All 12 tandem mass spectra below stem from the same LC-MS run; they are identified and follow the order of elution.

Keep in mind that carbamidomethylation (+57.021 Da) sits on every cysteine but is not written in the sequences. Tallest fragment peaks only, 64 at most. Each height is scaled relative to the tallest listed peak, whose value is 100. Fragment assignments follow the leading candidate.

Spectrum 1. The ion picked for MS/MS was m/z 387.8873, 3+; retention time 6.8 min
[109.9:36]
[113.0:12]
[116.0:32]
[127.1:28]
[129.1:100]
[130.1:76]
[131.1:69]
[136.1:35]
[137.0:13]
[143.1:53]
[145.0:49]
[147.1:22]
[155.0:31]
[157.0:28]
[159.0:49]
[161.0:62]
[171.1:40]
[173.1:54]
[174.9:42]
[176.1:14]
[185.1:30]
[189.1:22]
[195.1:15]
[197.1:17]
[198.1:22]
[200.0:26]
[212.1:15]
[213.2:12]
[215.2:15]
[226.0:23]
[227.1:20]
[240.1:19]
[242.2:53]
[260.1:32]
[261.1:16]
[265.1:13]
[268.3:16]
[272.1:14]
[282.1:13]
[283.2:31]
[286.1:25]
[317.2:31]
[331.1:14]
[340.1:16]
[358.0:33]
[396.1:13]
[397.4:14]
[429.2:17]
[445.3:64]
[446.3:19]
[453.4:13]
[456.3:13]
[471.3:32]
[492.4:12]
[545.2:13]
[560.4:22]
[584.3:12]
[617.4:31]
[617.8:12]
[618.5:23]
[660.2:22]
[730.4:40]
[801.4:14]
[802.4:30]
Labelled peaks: 147.1 is y1, 161.0 is a2, 171.1 is b2-H2O, 189.1 is b2, 242.2 is y2-H2O, 260.1 is y2 or b3, 317.2 is y3, 445.3 is y4, 446.3 is y4 M+1, 545.2 is b6, 560.4 is y5, 584.3 is b7-H2O, 617.4 is y6, 730.4 is y7, 801.4 is y8
Likeliest peptide: TSATALGDKGLK
Assignment confidence: secure
Not ruled out: none in contention

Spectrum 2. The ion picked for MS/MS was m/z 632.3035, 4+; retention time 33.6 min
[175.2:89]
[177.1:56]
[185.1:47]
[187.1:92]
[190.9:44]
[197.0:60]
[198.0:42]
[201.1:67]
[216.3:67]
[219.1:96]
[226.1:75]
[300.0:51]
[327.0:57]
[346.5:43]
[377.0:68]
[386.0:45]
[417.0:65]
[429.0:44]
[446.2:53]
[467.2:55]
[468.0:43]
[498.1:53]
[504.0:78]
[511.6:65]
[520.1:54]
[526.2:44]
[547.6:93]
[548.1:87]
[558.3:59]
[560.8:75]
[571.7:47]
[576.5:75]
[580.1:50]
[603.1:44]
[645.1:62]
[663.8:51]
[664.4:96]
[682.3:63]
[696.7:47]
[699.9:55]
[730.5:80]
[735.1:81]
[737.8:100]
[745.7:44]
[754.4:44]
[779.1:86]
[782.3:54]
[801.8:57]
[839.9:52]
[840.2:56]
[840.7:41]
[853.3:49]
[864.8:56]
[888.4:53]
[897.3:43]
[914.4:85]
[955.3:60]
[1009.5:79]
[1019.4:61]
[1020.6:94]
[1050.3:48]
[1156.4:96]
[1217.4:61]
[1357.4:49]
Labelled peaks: 187.1 is b2, 663.8 is y13++, 737.8 is y14++, 754.4 is b14++, 839.9 is y16++, 897.3 is y17++, 1019.4 is y10, 1156.4 is y11
Likeliest peptide: VSMSSQNDGFFAVHLKEGSEAASK
Assignment confidence: probable
Not ruled out: none in contention

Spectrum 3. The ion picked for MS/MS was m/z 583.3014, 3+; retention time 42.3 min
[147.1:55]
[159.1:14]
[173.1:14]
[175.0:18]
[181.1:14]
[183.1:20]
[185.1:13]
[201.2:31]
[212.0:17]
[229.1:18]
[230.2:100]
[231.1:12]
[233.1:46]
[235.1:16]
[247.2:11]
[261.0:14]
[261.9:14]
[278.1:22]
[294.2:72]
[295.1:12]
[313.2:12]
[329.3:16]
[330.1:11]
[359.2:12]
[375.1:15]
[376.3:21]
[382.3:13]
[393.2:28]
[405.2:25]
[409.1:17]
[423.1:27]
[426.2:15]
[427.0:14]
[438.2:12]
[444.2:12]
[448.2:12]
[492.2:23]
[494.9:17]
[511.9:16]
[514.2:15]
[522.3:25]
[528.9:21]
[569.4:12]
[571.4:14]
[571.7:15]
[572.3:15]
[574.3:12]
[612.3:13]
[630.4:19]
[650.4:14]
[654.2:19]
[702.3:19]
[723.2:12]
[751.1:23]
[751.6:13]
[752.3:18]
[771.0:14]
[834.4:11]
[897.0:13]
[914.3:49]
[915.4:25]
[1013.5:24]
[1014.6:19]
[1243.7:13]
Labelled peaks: 147.1 is y1, 261.0 is b2-NH3, 278.1 is b2, 294.2 is y2, 375.1 is b3-H2O, 393.2 is b3, 405.2 is y3-H2O, 423.1 is y3, 522.3 is y4, 571.7 is y9++, 650.4 is y5, 834.4 is b7, 914.3 is y7, 915.4 is y7 M+1, 1013.5 is y8, 1014.6 is y8 M+1
Likeliest peptide: YNDITKVYTQVEFK
Assignment confidence: secure
Not ruled out: none in contention

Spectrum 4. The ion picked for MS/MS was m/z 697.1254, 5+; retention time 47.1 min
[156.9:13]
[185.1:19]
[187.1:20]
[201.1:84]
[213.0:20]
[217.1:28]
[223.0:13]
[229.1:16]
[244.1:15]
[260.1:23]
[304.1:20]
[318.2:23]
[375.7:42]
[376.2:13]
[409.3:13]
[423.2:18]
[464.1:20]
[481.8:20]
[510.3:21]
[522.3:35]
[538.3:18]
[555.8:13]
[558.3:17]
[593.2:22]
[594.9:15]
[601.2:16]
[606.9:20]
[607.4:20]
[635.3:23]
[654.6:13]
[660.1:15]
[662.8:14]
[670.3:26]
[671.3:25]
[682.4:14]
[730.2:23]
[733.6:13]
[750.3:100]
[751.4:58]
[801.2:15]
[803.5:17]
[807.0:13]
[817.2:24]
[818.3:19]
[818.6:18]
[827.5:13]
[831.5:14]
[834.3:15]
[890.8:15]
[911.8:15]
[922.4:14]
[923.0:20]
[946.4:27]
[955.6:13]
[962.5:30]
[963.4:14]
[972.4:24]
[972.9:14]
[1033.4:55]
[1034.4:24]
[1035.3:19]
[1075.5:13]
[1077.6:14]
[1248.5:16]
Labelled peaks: 201.1 is a2, 229.1 is b2, 260.1 is y2, 318.2 is b5++, 375.7 is b6++, 409.3 is y6++, 423.2 is y3, 481.8 is b8++, 510.3 is y4, 538.3 is b9++, 606.9 is b10++, 635.3 is b5, 670.3 is y5, 750.3 is b6, 751.4 is b6 M+1, 817.2 is y6 or b20+++, 827.5 is y13++, 946.4 is y7, 962.5 is b8, 963.4 is b8 M+1, 972.4 is b16++, 1033.4 is y8, 1034.4 is y8 M+1, 1075.5 is b9
Likeliest peptide: DLLRHDPDLHMHQGYDKYDVSEFCSYIK
Assignment confidence: secure
Not ruled out: none in contention

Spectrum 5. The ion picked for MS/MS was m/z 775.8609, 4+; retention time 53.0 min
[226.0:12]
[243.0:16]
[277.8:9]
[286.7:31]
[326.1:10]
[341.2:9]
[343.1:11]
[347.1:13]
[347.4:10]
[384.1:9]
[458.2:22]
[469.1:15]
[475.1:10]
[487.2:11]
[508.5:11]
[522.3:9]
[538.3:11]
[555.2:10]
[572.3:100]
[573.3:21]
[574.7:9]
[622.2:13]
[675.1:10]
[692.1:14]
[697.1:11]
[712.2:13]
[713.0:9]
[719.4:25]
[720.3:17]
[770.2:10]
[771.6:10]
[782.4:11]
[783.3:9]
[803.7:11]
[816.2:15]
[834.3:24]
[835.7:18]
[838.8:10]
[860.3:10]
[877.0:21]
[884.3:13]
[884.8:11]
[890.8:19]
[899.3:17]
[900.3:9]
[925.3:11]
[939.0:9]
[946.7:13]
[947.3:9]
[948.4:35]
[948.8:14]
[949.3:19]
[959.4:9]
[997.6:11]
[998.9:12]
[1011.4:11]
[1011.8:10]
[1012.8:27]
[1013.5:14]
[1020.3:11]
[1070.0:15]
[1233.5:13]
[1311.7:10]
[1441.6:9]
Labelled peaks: 226.0 is b2-H2O, 286.7 is y5++, 347.1 is y3, 458.2 is y4-NH3 or a5, 475.1 is y4, 555.2 is y5-NH3, 572.3 is y5, 573.3 is y5 M+1, 712.2 is b7-NH3, 719.4 is y6, 770.2 is b13++, 771.6 is prec-H2O++++, 816.2 is b8, 834.3 is y7, 899.3 is b15++, 948.4 is y8, 1020.3 is b17++, 1070.0 is y17++
Likeliest peptide: QDGGQNESFKRYEEELEINDFPQTAR
Assignment confidence: probable
Not ruled out: none in contention

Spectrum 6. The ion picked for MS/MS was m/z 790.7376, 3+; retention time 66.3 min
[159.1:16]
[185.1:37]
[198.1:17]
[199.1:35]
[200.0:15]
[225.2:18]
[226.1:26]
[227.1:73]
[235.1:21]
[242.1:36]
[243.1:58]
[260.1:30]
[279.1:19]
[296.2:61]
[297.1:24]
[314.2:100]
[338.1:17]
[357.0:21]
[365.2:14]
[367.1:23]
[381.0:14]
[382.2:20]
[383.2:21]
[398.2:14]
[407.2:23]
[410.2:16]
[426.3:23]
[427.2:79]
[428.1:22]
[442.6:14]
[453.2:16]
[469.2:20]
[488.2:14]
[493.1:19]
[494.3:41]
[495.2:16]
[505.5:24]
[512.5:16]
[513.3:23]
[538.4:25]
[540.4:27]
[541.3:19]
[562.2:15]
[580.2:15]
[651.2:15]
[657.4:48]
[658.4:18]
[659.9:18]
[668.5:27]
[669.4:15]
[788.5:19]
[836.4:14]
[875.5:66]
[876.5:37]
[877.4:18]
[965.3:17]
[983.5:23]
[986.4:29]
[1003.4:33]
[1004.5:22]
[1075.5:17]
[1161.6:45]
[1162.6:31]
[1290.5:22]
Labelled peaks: 225.2 is b2-H2O, 226.1 is b2-NH3, 242.1 is y2-H2O, 243.1 is b2, 260.1 is y2, 296.2 is b3-H2O, 314.2 is b3, 407.2 is y3, 410.2 is b4-NH3, 427.2 is b4, 428.1 is b4 M+1, 494.3 is y4, 495.2 is y4 M+1, 540.4 is b5, 657.4 is y5, 658.4 is y5 M+1, 668.5 is b6, 669.4 is b6 M+1, 788.5 is y6, 875.5 is y7, 876.5 is y7 M+1, 983.5 is b9, 1003.4 is y8, 1004.5 is y8 M+1, 1161.6 is y10, 1162.6 is y10 M+1, 1290.5 is y11
Likeliest peptide: NKAILQLDSPESAQSMYSFLK
Assignment confidence: secure
Not ruled out: none in contention

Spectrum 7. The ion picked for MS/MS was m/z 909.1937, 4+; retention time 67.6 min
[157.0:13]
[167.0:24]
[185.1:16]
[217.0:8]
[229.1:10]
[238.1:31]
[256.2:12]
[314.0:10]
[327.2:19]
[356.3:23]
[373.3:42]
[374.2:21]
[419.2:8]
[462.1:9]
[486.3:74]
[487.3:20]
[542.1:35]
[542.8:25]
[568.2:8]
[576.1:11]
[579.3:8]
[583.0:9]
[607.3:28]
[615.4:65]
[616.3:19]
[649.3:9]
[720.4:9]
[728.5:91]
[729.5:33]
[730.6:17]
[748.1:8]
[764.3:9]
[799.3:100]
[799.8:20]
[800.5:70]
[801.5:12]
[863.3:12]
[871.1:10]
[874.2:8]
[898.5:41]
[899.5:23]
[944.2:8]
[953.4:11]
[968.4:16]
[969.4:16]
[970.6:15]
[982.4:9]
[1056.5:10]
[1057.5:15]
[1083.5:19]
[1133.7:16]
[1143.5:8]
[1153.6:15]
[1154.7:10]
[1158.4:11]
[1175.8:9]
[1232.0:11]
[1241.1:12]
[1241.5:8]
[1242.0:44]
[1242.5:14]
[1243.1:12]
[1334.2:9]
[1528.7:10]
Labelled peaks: 157.0 is y1-H2O, 373.3 is y3, 486.3 is y4, 487.3 is y4 M+1, 542.1 is b10++, 615.4 is y5, 616.3 is y5 M+1, 728.5 is y6, 729.5 is y6 M+1, 764.3 is b14++, 799.3 is y7, 898.5 is y8, 899.5 is y8 M+1, 968.4 is b9, 1056.5 is y10, 1083.5 is b10, 1153.6 is y11, 1154.7 is y11 M+1, 1241.1 is b22++
Likeliest peptide: TKSHDDGNIDLESDSFLKFDSEPSAVALELPTR
Assignment confidence: probable
Not ruled out: none in contention

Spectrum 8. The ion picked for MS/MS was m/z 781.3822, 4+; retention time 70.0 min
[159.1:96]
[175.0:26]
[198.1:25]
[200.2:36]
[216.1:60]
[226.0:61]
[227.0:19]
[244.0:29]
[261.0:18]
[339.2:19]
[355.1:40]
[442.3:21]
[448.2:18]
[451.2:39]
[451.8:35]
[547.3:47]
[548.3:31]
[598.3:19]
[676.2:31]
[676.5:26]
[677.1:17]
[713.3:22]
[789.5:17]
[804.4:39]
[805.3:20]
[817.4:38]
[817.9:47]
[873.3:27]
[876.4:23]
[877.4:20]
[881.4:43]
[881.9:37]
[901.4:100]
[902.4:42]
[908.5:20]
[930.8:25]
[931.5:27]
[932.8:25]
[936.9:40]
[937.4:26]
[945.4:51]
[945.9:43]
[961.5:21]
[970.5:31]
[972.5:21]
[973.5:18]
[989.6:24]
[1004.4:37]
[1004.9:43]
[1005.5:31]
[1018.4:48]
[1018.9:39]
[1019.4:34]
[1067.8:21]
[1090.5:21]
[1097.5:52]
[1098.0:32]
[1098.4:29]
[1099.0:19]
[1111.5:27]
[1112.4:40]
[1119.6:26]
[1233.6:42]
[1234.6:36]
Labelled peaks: 159.1 is imm(W), 175.0 is y1, 198.1 is b2-H2O, 216.1 is b2, 442.3 is b4, 448.2 is y3, 451.2 is y7++, 547.3 is y4, 598.3 is b5, 676.2 is y5, 713.3 is b6, 804.4 is y6, 805.3 is y6 M+1, 817.9 is y13++, 876.4 is b7, 881.4 is y14++, 901.4 is y7, 902.4 is y7 M+1, 945.9 is y15++, 961.5 is a8, 972.5 is b8-NH3, 989.6 is b8, 1018.4 is b17++, 1067.8 is y17++, 1111.5 is b18++, 1233.6 is b10, 1234.6 is y9
Likeliest peptide: TNIIRDYLEDQQGGREFWPQEVWSR
Assignment confidence: secure
Not ruled out: none in contention

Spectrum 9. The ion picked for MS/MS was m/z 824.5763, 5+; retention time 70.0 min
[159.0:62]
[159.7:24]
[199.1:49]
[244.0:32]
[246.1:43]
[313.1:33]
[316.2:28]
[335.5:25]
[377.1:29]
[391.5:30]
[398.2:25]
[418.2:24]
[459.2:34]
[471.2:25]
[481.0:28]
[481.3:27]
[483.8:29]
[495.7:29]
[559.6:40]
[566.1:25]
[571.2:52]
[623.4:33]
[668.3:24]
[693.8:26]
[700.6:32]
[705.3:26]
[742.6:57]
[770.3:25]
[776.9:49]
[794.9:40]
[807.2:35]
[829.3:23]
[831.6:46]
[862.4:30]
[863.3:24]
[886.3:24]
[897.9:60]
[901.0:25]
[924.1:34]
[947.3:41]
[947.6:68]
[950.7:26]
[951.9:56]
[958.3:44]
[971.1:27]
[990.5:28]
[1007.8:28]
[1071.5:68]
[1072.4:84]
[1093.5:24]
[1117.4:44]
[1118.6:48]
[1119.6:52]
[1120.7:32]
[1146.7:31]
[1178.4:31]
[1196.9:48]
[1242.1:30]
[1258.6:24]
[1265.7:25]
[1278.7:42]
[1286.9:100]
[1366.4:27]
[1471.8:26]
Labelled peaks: 159.0 is imm(W), 495.7 is y7++, 571.2 is b4, 668.3 is b5, 829.3 is y19+++ or y12++, 831.6 is b6, 862.4 is y6, 950.7 is y14++, 990.5 is y7, 1071.5 is y16++, 1118.6 is y8, 1178.4 is y18++, 1265.7 is y9, 1286.9 is y20++
Likeliest peptide: WRDLPYDQASWESEDVEIQDYDLFKQSYWNHR
Assignment confidence: probable
Not ruled out: none in contention

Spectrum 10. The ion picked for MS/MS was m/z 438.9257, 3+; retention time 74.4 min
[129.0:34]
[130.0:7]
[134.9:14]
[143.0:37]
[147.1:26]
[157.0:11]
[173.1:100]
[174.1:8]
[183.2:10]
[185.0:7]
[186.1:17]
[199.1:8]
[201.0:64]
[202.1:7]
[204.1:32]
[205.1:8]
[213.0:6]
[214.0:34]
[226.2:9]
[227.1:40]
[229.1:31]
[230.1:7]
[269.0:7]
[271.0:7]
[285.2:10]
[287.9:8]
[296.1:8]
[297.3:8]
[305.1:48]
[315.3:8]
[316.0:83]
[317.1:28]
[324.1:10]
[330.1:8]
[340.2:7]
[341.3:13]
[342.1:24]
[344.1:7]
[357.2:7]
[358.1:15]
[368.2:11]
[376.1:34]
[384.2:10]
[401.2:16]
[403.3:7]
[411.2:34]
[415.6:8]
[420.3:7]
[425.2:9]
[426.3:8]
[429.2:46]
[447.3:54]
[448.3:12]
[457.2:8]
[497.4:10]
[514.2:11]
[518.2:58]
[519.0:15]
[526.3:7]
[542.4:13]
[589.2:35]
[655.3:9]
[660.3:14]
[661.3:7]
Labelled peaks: 129.0 is y1-H2O, 147.1 is y1, 173.1 is a2, 201.0 is b2, 204.1 is y2, 305.1 is y3, 316.0 is b3, 358.1 is y4-H2O, 376.1 is y4, 401.2 is a4, 411.2 is b4-H2O, 429.2 is b4, 447.3 is y5, 448.3 is y5 M+1, 514.2 is a5, 518.2 is y6, 542.4 is b5, 589.2 is y7, 655.3 is b6, 660.3 is y8, 661.3 is y8 M+1
Likeliest peptide: SLDLLLAAAAATGK
Assignment confidence: secure
Not ruled out: none in contention

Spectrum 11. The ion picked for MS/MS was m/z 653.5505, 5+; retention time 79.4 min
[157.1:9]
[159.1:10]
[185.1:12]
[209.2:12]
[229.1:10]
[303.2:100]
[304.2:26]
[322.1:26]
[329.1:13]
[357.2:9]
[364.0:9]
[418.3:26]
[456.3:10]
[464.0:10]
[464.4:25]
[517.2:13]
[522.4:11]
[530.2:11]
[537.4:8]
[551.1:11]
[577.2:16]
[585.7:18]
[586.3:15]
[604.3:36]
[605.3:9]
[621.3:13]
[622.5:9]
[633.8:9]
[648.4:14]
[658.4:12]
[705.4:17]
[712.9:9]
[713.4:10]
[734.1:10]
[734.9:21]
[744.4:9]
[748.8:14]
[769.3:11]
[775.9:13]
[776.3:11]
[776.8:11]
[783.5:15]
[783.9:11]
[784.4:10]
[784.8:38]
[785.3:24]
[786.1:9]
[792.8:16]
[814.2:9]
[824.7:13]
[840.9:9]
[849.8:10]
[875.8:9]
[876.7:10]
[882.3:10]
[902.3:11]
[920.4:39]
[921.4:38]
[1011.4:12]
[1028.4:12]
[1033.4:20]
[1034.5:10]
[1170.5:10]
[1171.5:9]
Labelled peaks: 157.1 is y1-H2O, 303.2 is y2, 329.1 is b6++, 418.3 is y3, 517.2 is y4, 585.7 is y11++, 604.3 is y5, 605.3 is y5 M+1, 621.3 is y12++, 705.4 is y6, 713.4 is y14++, 776.3 is y7, 784.8 is y16++, 840.9 is y17++, 876.7 is y18++, 920.4 is y9, 1011.4 is b9-NH3, 1033.4 is y10, 1034.5 is y10 M+1, 1170.5 is y11, 1171.5 is y11 M+1
Likeliest peptide: QSAEKLIEEKGAVEALAAALAHISGATSVDQR
Assignment confidence: secure
Not ruled out: none in contention

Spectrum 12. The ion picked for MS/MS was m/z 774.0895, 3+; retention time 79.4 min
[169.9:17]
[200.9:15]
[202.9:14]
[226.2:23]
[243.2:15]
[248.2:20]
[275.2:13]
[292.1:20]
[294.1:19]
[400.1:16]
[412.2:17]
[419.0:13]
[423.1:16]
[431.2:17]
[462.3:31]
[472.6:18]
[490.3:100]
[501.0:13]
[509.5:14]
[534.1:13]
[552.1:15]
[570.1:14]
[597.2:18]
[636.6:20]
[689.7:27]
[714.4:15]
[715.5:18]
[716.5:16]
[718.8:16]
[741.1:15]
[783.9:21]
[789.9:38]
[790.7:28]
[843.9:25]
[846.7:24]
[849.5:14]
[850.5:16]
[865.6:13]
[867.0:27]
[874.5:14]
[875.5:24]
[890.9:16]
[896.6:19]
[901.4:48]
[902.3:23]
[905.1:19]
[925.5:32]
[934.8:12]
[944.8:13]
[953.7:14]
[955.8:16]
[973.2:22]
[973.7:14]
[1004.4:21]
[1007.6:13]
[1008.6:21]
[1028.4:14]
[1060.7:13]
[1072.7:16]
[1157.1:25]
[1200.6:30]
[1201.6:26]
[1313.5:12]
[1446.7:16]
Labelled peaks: 248.2 is y2, 292.1 is a2, 294.1 is b5++, 462.3 is a4, 490.3 is y4 or b4, 715.5 is b6, 850.5 is b15-H2O++, 901.4 is b8, 902.3 is b8 M+1, 1007.6 is y8, 1200.6 is b11, 1201.6 is b11 M+1
Likeliest peptide: RYGIPQGEALDIYQIIELTK
Assignment confidence: probable
Not ruled out: none in contention

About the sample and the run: The sample was taken from Homo sapiens. Sample conditions: strain: U2OS; material: cell lysate immunoprecipitate; treatment: untreated control; antibody: control IgG; extract: immunoprecipitation, on-bead digestion. The peptides result from digestion with trypsin. Instrument: Orbitrap Fusion Lumos, HCD. Fragments were measured at unit resolution, so match them within 0.5 m/z.